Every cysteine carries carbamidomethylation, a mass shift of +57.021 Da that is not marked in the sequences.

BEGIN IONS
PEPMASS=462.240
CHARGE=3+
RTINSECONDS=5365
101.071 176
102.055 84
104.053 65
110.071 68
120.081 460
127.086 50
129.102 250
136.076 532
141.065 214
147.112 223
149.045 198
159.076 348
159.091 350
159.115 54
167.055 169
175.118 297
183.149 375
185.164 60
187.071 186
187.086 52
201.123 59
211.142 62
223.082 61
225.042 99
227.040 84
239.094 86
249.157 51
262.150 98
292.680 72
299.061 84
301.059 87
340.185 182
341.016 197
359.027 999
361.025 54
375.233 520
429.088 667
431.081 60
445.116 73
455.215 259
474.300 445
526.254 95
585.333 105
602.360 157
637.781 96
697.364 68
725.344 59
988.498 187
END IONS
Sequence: GEPIEDAAQVISR
Reliability: 0.99
Modifications: none; Elemental formula: C58H97N17O22; Matched intensity: 35%; Backbone bonds with an ion: 8 of 12; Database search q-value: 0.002; Observed mass: 1383.698 Da
Assigned peaks: 101.071 = immonium Q, 102.055 = immonium E, 159.076 = a2, 175.118 = y1, 187.071 = b2, 262.150 = y2, 292.680 = y5-H2O 2+, 340.185 = int EPI, 375.233 = y3, 455.215 = int PIED, 474.300 = y4, 526.254 = b5, 585.333 = y5-NH3, 602.360 = y5, 988.498 = y9

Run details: Protein digestion was performed with trypsin. MS/MS on Q Exactive HF, fragmentation by HCD.